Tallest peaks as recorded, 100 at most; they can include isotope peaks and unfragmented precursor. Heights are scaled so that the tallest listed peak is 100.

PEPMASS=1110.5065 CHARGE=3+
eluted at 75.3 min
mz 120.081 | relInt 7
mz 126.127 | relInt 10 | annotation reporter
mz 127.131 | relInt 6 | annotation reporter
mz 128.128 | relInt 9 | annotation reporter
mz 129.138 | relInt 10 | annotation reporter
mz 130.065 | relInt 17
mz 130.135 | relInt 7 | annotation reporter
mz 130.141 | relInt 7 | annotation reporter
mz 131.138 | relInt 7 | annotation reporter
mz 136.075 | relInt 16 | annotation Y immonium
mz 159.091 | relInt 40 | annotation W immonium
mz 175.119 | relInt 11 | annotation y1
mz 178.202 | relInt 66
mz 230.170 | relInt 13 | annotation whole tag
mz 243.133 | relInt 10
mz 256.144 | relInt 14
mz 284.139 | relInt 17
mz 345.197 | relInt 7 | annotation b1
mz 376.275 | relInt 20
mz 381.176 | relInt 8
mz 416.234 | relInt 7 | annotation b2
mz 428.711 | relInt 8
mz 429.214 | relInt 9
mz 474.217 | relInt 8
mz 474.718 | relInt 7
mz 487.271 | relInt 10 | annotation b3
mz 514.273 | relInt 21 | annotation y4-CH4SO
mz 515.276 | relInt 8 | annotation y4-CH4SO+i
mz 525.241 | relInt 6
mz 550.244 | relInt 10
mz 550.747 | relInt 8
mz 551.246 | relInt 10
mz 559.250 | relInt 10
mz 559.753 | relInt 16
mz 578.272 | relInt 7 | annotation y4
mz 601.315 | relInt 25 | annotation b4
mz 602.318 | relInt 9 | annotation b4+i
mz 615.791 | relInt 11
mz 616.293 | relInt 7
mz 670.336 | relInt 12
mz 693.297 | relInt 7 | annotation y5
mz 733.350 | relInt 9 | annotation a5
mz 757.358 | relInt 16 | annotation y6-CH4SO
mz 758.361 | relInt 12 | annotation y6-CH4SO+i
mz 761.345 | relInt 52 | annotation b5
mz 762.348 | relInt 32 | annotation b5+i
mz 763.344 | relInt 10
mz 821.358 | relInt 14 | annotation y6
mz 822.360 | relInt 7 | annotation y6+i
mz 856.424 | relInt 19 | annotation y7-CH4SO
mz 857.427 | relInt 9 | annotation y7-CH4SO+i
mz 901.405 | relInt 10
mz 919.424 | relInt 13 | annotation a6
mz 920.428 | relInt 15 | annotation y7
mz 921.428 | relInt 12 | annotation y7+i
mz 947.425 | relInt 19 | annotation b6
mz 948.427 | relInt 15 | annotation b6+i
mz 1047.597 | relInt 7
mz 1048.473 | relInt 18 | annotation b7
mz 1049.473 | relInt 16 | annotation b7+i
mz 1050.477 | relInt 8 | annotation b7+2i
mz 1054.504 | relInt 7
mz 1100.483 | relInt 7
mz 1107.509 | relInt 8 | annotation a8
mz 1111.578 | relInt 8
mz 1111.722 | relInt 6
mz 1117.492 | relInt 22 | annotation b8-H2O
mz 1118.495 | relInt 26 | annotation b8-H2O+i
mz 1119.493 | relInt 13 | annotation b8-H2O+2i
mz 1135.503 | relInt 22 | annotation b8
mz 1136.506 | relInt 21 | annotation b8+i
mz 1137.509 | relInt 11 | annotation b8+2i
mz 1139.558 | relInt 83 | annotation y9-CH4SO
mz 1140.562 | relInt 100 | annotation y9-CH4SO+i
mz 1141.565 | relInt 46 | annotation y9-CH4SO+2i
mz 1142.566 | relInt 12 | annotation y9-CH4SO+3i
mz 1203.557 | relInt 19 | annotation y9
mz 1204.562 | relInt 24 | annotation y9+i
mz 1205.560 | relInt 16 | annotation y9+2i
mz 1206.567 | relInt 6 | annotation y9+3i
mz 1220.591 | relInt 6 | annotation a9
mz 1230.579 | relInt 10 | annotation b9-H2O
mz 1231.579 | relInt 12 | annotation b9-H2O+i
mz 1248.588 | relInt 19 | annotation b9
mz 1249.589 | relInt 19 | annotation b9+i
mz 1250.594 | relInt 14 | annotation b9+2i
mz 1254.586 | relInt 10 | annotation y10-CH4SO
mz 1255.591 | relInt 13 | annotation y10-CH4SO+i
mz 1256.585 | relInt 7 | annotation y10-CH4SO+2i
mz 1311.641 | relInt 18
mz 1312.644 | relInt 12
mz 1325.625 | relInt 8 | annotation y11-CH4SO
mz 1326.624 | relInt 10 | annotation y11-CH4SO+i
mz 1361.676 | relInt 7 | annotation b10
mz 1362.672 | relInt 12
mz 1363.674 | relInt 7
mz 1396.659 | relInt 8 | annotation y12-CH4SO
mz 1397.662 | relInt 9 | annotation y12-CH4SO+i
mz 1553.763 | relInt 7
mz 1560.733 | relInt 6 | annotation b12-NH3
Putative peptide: (tmt)-DAANC(cam)WTSLLESEYAADPWVQDQM(ox)QR
Reliability: 0.99
Elemental formula: C140[13C]4H214N37[15N]O49S2 | Mass error: +0.3 ppm | Explained intensity: 74% | Bonds covered: 16 of 25 | Protein: NudC domain-containing protein 2 (Nudcd2, Q9CQ48) | Precursor neutral mass: 3328.498 Da | Order not fixed by the main ion series: E11-D17, P18-W19, Q23-Q25

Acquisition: The sample was prepared from Mus musculus. Digestion was done with trypsin. MS/MS on Orbitrap Fusion Lumos, fragmentation by HCD.